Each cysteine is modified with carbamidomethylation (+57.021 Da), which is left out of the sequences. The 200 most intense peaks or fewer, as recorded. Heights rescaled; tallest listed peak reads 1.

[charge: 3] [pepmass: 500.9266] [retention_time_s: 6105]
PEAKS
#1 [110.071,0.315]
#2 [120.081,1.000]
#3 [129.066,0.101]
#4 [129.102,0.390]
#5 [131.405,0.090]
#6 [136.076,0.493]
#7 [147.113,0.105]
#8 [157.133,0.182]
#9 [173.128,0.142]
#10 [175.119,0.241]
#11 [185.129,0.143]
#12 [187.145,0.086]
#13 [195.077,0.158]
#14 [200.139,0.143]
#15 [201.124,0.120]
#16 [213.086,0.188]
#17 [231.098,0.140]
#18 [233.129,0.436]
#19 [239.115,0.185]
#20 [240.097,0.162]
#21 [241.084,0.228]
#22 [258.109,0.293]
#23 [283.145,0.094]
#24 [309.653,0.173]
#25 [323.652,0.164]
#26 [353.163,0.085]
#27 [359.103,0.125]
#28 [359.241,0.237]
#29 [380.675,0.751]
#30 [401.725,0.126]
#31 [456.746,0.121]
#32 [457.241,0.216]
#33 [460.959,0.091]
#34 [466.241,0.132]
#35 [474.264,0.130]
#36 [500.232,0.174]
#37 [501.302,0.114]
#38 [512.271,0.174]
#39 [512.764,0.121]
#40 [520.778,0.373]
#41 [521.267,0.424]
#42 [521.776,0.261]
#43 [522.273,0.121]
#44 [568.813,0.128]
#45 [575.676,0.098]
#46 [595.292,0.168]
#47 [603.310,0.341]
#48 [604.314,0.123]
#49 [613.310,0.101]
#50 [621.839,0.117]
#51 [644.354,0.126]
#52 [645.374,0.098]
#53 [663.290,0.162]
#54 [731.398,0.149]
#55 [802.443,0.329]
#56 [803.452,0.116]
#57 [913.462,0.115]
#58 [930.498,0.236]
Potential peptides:
1. EEALQQAKEDLAR - 0.99
Precursor mass error: -0.0 ppm | Bonds covered: 7 of 12 | Protein match: Keratin, type II cytoskeletal 2 epidermal (KRT2, P35908) | Protein positions: 446-458 | Taxon: Homo sapiens | Neutral mass: 1499.758 Da | Cleavage: one end was not made by the enzyme | Order taken from the database: A3-Q5, A7-K8, L11-A12
Interpreted peaks:
  175.119 y1
  359.241 y3
  474.264 y4
  603.310 y5
  802.443 y7
  401.725 y7++
  930.498 y8
  621.839 y11++
  457.241 y4-NH3
  456.746 y8-H2O++
  520.778 y9-H2O++
  521.267 y9-NH3++
  241.084 b2-H2O
  231.098 a2
  604.314 y5 isotope
  803.452 y7 isotope

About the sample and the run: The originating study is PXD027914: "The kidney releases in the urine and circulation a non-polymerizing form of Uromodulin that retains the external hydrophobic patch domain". The sample was sourced from Homo sapiens. Sample conditions: material: urine; method: Orbitrap Exploris 480, FAIMS 3 compensation voltages, 180 min gradient. Enzyme: trypsin. How were the ions fragmented? By HCD.